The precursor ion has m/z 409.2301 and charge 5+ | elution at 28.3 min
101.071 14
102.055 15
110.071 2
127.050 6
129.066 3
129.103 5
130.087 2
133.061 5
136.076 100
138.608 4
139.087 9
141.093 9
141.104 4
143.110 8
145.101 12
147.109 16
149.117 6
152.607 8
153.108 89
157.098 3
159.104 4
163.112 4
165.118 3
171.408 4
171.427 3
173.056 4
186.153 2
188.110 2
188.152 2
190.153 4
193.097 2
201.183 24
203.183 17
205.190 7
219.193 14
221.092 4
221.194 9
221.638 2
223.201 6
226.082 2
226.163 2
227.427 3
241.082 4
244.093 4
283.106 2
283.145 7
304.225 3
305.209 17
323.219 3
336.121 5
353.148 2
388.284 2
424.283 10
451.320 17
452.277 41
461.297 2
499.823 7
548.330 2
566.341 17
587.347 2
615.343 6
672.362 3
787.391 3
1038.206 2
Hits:
1. [+304.2054]-FYGDQEK[+304.2054]DK[+304.2054] (99%)
Modifications: an iTRAQ 8-plex tag on the N-terminus, an iTRAQ 8-plex tag on K7 and an iTRAQ 8-plex tag on K9; Elemental formula: C71[13C]21H144N21[15N]3O27; Monoisotopic mass: 2041.1248 Da; Observed mass: 2041.114 Da; Residues whose order the peaks leave open: Q5-E6
Assignments:
- 101.071: Q immonium
- 102.055: E immonium
- 136.076: Y immonium
- 226.163: y1++
- 305.209: intact tag
- 336.121: YGD internal
- 424.283: a1
- 451.320: y1
- 452.277: b1
- 499.823: y3++
- 548.330: y2-H2O
- 566.341: y2
- 587.347: a2
- 615.343: b2
- 672.362: b3
- 787.391: b4

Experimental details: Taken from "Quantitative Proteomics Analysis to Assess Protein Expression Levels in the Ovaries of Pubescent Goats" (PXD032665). The sample was taken from Capra hircus. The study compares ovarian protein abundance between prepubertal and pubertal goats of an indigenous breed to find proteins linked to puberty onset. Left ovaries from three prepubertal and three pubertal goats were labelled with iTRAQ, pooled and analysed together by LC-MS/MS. The peptides come from proteins digested with trypsin. Measured on Q Exactive HF.